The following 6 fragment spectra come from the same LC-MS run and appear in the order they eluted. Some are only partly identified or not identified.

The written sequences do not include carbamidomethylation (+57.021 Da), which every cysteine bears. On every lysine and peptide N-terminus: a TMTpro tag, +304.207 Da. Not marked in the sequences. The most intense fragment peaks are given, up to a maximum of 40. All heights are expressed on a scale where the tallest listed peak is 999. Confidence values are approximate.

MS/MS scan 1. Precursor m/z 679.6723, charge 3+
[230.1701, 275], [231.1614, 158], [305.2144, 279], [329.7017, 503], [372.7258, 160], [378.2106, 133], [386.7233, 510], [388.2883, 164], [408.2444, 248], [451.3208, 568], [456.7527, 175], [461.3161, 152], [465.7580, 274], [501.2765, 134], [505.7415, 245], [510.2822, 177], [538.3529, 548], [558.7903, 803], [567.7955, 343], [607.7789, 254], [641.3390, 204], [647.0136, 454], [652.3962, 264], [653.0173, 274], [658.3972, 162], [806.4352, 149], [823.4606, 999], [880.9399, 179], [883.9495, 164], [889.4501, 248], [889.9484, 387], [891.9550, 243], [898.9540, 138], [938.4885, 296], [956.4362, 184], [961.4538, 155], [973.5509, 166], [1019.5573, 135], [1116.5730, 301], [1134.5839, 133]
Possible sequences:
1. RQS[+79.9663]NASAN[+0.9840]GNNSK | 90%
Modifications: phosphorylation on S3 and deamidation on N8; Theoretical neutral mass: 2035.9933 Da
Ion assignments:
* 823.4606 = y5
* 558.7903 = b8-H3PO4++
* 451.3208 = y1
* 538.3529 = y2
* 386.7233 = b4-H3PO4++
* 329.7017 = b3-H3PO4++
* 647.0136 = precursor-H3PO4+++
* 1116.5730 = b8-H3PO4
* 938.4885 = y6
* 305.2144 = intact tag
* 465.7580 = b6-H3PO4++
* 652.3962 = y3
* 607.7789 = b8++
* 505.7415 = b6-H2O++
* 658.3972 = b3-H3PO4
* 231.1614 = b1++
* 461.3161 = b1
* 806.4352 = y5-NH3
* 501.2765 = b7-H3PO4++

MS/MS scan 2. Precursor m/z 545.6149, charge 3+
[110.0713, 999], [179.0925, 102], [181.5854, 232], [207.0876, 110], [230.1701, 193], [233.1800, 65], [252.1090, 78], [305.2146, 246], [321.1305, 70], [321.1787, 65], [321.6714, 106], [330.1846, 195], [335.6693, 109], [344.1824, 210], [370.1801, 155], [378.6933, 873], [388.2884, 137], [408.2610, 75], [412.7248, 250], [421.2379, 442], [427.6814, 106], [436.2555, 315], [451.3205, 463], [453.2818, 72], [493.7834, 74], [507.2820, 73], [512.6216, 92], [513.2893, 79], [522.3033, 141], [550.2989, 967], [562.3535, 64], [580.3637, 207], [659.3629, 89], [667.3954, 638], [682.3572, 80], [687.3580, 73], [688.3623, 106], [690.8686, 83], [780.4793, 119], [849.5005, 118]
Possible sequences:
1. MNHS[+79.9663]ISEK via the M+1 peak | 99%
Modifications: phosphorylation on S4; Theoretical neutral mass: 1632.8192 Da
Ion assignments:
* 110.0713 = Imm-H
* 550.2989 = b2
* 378.6933 = b4-H3PO4++
* 667.3954 = y3
* 451.3205 = y1
* 436.2555 = b1
* 305.2146 = intact tag
* 344.1824 = b3++
* 580.3637 = y2
* 522.3033 = a2
* 780.4793 = y4
* 849.5005 = y5-H3PO4
* 335.6693 = b3-NH3++
* 427.6814 = b4++
* 688.3623 = b3 isotope
* 512.6216 = precursor-H3PO4+++
* 659.3629 = a3
* 252.1090 = int(NH)
* 408.2610 = a1
* 493.7834 = y6-H3PO4++
* 687.3580 = b3
* 562.3535 = y2-H2O

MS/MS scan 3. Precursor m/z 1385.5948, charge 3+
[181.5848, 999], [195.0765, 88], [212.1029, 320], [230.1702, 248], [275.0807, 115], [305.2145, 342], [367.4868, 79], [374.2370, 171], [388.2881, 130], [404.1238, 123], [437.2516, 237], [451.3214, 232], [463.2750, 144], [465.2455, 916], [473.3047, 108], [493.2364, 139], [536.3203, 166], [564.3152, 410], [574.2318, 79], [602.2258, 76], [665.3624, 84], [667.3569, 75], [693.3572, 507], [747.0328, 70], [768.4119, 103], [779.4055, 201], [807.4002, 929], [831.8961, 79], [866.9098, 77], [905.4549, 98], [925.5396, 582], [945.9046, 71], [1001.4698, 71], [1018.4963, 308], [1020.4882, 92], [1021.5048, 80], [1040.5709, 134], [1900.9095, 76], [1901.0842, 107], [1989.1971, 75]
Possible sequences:
1. CVENPNPTCNENNGGCDADATCTEEDSGSSRK via the M+1 peak | 65%
2. CVENPNPTCNENN[+0.9840]GGCDADATCTEEDSGSSRK | 15%
A deamidated peptide is hard to tell from a heavier isotope of the unmodified one.
Ion assignments for the first candidate:
* 807.4002 = b4
* 465.2455 = b1
* 925.5396 = y6
* 693.3572 = b3
* 564.3152 = b2
* 305.2145 = intact tag
* 212.1029 = int(NP)
* 1018.4963 = b6
* 437.2516 = a1
* 451.3214 = y1
* 779.4055 = a4
* 536.3203 = a2
* 463.2750 = y6++
* 1040.5709 = y7
* 404.1238 = int(CNE)
* 275.0807 = int(CN)
* 665.3624 = a3
* 602.2258 = int(PTCNE)
* 1001.4698 = b6-NH3

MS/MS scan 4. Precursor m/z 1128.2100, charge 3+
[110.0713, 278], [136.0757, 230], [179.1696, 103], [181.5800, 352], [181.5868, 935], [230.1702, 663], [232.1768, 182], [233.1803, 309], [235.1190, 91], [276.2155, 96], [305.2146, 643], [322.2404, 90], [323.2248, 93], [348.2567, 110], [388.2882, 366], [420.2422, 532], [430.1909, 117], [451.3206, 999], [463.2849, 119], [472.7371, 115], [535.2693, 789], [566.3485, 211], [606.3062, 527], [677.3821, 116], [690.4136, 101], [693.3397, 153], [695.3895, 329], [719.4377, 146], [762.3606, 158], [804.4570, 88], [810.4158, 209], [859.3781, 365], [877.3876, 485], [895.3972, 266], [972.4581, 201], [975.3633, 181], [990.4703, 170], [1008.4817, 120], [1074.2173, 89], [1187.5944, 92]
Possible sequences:
1. DDASS[+79.9663]DILTATTSTNDM[+15.9949]KDEDK via the M+1 peak | 45%
2. DDASSDILT[+79.9663]ATTSTNDM[+15.9949]KDEDK via the M+1 peak | 20%
3. DDASSDILTATTS[+79.9663]TNDM[+15.9949]KDEDK via the M+1 peak | 15%
4. DDASSDILTAT[+79.9663]TSTNDM[+15.9949]KDEDK via the M+1 peak | 5%
The peaks do not settle the modification site.
Ion assignments for the first candidate:
* 451.3206 = y1
* 535.2693 = b2
* 305.2146 = intact tag
* 420.2422 = b1
* 606.3062 = b3
* 877.3876 = b6-H3PO4
* 695.3895 = y3
* 566.3485 = y2
* 810.4158 = y4
* 975.3633 = b6
* 990.4703 = b7-H3PO4
* 762.3606 = b5-H3PO4
* 693.3397 = b4
* 677.3821 = y3-H2O

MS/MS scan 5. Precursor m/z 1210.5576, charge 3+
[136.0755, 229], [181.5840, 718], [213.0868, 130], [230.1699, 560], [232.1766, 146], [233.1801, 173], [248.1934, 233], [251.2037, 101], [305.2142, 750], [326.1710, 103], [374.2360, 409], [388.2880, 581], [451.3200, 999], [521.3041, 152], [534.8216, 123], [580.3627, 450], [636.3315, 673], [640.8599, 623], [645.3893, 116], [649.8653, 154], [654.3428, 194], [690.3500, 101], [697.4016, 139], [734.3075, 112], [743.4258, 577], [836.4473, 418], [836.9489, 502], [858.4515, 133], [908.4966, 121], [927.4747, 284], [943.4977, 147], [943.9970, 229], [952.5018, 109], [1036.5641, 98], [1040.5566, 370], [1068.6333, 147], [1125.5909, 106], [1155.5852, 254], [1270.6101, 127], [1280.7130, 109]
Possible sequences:
1. S[+79.9663]FDKPDIYDVDYNDDIS[+79.9663]DYEK via the M+1 peak | 99%
Modifications: phosphorylation on S1 and phosphorylation on S17; Theoretical neutral mass: 3627.6405 Da
Ion assignments:
* 451.3200 = y1
* 305.2142 = intact tag
* 636.3315 = b3-H3PO4
* 640.8599 = b6-H3PO4++
* 743.4258 = y3
* 836.9489 = b9-H3PO4++ isotope
* 580.3627 = y2
* 836.4473 = b9-H3PO4++
* 1040.5566 = y6-H3PO4
* 927.4747 = y5-H3PO4
* 1155.5852 = y7-H3PO4
* 943.9970 = b11-H3PO4++ isotope
* 136.0755 = Imm-Y
* 521.3041 = b2-H3PO4
* 1068.6333 = b4-H3PO4
* 943.4977 = b11-H3PO4++
* 697.4016 = b7-H3PO4++
* 858.4515 = y4
* 213.0868 = int(PD)
* 1270.6101 = y8-H3PO4
* 534.8216 = b4-H3PO4++
* 645.3893 = int(DKP)
* 734.3075 = b3
* 1280.7130 = b6-H3PO4
* 326.1710 = int(PDI)

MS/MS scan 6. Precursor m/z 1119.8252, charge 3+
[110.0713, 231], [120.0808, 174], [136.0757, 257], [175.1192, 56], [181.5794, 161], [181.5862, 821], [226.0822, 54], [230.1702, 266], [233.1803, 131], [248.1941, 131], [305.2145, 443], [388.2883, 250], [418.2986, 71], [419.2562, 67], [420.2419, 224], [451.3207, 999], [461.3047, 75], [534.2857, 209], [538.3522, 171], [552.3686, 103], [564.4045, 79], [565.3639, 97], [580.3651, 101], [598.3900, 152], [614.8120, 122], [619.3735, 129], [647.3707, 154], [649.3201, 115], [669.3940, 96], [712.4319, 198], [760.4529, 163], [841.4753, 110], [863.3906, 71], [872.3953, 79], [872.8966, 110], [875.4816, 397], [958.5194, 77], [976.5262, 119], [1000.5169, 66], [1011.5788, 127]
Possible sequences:
1. DNLLDTHDS[+79.9663]FDS[+79.9663]DYENGLENFK via the M+1 peak | 55%
2. DNLLDTHDS[+79.9663]FDSDY[+79.9663]ENGLENFK via the M+1 peak | 30%
3. DNLLDTHDS[+79.9663]FDS[+79.9663]DYEN[+0.9840]GLENFK | 10%
Ion assignments for the first candidate:
* 451.3207 = y1
* 305.2145 = intact tag
* 875.4816 = b5
* 136.0757 = Imm-Y
* 110.0713 = Imm-H
* 420.2419 = b1
* 534.2857 = b2
* 712.4319 = y3
* 120.0808 = Imm-F
* 760.4529 = b4
* 647.3707 = b3
* 598.3900 = y2
* 619.3735 = a3
* 1011.5788 = y6
* 614.8120 = b8++
* 976.5262 = b6
* 649.3201 = b9-H3PO4++
* 841.4753 = y4
* 958.5194 = b6-H2O

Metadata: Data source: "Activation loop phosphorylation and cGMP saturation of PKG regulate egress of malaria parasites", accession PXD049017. The analysed material came from Plasmodium falciparum 3D7. Enzymatic digestion was performed using trypsin. Instrument: Orbitrap Eclipse (fragmentation by HCD).